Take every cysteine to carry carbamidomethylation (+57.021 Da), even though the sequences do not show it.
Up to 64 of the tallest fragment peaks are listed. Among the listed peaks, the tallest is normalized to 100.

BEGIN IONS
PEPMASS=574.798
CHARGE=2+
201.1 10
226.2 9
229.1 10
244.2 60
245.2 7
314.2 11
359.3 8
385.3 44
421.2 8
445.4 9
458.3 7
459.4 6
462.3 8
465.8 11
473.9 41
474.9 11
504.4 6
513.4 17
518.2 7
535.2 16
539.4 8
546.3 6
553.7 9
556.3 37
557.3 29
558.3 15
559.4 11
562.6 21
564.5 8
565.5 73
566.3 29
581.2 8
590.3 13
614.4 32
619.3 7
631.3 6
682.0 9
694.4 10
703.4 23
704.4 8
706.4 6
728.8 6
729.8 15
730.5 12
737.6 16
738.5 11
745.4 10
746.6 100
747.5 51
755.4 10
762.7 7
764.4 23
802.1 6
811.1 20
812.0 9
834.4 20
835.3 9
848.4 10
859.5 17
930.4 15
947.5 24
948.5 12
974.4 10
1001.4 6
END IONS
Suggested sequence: AFANMTQPIR (very strong)
Intensity explained: 27% | Bond coverage: 8 of 9 | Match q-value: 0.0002 | Precursor neutral mass: 1147.581 Da | Residues the ladder does not order: P8-I9
Interpreted peaks:
mz,ion
201.1,b2-H2O
385.3,y3
465.8,y8++
513.4,y4
518.2,b5-NH3
535.2,b5
539.4,y9++
565.5,prec-H2O++
614.4,y5
619.3,b6-NH3
745.4,y6
764.4,b7
859.5,y7
930.4,y8
974.4,b9

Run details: organism=Magallana gigas. Sample conditions: material: gill mitochondria; extract: phosphoprotein-enriched mitochondrial proteins. The peptides come from proteins digested with trypsin. Fragments were measured at unit resolution, so match them within 0.5 m/z.